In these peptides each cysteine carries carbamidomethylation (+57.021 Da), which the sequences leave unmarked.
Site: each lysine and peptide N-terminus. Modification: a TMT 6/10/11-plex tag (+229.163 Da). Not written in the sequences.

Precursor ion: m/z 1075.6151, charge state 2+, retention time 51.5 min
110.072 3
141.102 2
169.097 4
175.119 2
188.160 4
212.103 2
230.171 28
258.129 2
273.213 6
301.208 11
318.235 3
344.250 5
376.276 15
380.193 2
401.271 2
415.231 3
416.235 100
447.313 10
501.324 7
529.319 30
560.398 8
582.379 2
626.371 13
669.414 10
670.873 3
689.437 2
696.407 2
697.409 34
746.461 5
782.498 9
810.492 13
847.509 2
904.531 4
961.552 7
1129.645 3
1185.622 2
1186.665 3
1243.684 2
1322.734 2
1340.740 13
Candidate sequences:
  ADLPALPGGPAGGTGELAK	confident
Precursor error: +0.4 ppm
Intensity explained: 92%
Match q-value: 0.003
Fragment matches:
y1	376.276
y2	447.313
y3	560.398
y4	689.437
y5	746.461
y6	847.509
y7	904.531
y8	961.552
y10	1129.645
y11	1186.665
y12	1243.684
y13	1340.740
y13^2	670.873
b1	301.208
b2	416.235
b3	529.319
b4	626.371
b5	697.409
b6	810.492
y13-H2O	1322.734
a1	273.213
a3	501.324
a5	669.414
a6	782.498
internal-PA-CO	141.102
internal-PA	169.097
internal-PGG	212.103
internal-PGGPA	380.193
intact tag	230.171

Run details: Sample: Mus musculus. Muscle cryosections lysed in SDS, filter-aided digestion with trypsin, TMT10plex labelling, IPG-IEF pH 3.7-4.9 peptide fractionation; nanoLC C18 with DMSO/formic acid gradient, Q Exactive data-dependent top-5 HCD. Recorded for this sample: strain: C57BL/6 background; material: tibialis anterior muscle; health: mixed: healthy and Duchenne muscular dystrophy models; time: 16 weeks of age; multiplexed genotypes: wild type, mdx, mdx52 (3 mice each); fraction: IEF fraction 34. The proteins underwent trypsin digestion. Instrument = Q Exactive; fragmentation = HCD.